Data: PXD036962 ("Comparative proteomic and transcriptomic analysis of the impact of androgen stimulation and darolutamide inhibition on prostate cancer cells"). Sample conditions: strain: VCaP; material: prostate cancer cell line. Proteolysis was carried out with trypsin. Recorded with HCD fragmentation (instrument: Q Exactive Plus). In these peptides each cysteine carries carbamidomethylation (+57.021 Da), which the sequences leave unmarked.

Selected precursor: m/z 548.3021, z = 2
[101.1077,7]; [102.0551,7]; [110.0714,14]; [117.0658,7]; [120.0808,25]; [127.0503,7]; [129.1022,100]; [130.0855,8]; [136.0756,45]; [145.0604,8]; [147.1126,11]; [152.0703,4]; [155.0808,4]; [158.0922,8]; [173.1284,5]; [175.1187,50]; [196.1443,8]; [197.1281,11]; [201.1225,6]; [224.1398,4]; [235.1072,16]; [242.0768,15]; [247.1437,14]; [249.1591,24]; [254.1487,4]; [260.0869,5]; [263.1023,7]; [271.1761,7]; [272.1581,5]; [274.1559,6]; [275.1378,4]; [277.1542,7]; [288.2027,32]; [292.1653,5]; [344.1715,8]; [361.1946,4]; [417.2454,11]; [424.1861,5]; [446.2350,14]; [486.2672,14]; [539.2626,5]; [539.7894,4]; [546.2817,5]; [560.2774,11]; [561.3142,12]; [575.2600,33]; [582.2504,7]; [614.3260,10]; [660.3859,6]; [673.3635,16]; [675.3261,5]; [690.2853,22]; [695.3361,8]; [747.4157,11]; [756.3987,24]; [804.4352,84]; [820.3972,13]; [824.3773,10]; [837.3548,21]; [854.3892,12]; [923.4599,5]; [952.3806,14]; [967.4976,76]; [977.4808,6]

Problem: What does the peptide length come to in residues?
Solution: The peptide has 9 residues.

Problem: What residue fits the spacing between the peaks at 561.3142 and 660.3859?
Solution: Observed difference: 99.0717. Matching residue: valine (V). Residue mass: 99.0684.

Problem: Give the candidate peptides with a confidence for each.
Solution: KYGSVTVWR (99%)

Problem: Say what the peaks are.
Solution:
101.1077: a1
136.0756: immonium Y
158.0922: y1-17
175.1187: y1
272.1581: y4-18^2
274.1559: b2-18
275.1378: b2-17
292.1653: b2
344.1715: y2-17
361.1946: y2
486.2672: int. VTVW
539.7894: parent-17^2
561.3142: y4
660.3859: y5
747.4157: y6
804.4352: y7
967.4976: y8

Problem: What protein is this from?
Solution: Serine/threonine-protein phosphatase 4 catalytic subunit (PPP4C, P60510), residues 133 to 141.